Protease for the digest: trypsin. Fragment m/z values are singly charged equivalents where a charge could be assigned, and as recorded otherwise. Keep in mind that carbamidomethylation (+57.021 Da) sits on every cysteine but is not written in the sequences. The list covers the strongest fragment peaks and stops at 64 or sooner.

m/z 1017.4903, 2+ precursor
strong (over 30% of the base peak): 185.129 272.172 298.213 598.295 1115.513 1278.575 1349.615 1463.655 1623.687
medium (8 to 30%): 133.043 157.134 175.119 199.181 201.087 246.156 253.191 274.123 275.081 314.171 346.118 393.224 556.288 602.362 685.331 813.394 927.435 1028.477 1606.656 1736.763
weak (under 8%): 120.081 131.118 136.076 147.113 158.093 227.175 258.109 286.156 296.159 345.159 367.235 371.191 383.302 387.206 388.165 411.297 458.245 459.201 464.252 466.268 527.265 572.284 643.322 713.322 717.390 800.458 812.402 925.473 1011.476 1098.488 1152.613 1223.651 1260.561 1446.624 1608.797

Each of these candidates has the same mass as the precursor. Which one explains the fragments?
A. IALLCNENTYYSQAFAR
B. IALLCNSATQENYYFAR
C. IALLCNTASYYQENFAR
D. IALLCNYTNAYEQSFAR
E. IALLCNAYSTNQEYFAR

E
Matching the b and y ions to the spectrum gives 10 for A, 11 for B, 11 for C, 10 for D and 17 for E.

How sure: high
Identified fragments: 175.119: y1+; 246.156: y2+; 393.224: y3+; 556.288: y4+; 685.331: y5+; 813.394: y6+; 927.435: y7+; 1028.477: y8+; 1115.513: y9+; 1278.575: y10+; 1349.615: y11+; 1463.655: y12+; 1623.687: y13+; 1736.763: y14+; 185.129: b2+; 298.213: b3+; 411.297: b4+; 158.093: y1-NH3+; 1098.488: y9-NH3+; 1260.561: y10-H2O+; 1446.624: y12-NH3+; 1606.656: y13-NH3+; 157.134: a2+; 383.302: a4+; 199.181: internal LL-CO; 227.175: internal LL; 258.109: internal QE; 274.123: internal LC; 275.081: internal CN; 346.118: internal CNA; 387.206: internal LLC; 388.165: internal LCN; 458.245: internal ALLC; 459.201: internal LCNA; 120.081: Imm-F; 133.043: Imm-C(cam); 136.076: Imm-Y